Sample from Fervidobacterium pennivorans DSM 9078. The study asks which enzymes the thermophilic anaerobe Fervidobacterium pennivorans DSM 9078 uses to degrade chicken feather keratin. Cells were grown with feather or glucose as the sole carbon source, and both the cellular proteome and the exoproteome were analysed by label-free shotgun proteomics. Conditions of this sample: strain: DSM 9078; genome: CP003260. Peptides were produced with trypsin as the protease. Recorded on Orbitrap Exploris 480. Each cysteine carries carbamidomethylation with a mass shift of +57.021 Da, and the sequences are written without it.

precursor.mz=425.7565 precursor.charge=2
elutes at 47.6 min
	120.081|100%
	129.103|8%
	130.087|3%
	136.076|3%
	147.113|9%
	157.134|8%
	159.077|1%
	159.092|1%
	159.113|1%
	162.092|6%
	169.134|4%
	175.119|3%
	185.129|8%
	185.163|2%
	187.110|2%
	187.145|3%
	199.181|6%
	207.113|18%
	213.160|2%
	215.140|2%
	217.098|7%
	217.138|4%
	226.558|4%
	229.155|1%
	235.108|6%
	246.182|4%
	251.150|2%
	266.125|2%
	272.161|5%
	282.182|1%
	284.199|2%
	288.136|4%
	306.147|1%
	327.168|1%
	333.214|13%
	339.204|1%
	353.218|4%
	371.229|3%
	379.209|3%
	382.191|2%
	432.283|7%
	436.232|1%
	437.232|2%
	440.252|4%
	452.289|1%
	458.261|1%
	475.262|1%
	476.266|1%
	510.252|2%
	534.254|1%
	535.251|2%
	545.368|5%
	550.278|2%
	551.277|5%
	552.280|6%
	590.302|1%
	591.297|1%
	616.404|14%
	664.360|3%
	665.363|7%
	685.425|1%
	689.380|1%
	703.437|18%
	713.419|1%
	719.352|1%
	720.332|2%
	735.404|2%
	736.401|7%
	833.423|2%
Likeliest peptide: FSALVSVK [uncertain]; alternatively FSAIVSVK [uncertain]
I/L variants: identical fragment masses.
Observed mass: 849.498 Da
Peak assignments, taking the likeliest candidate: y1 = 147.113; y2 = 246.182; y3 = 333.214; y4 = 432.283; y5 = 545.368; y6 = 616.404; y7 = 703.437; b2 = 235.108; b3 = 306.147; y1-H2O = 129.103; y1-NH3 = 130.087; y2-NH3 = 229.155; y7-H2O = 685.425; b2-H2O = 217.098; b3-H2O = 288.136; a2 = 207.113; internal-AL-CO = 157.134; internal-SA = 159.077; internal-AL = 185.129; internal-LV-CO = 185.163; internal-LV = 213.160; internal-SAL = 272.161; internal-ALV = 284.199; internal-SALV = 371.229; F immonium = 120.081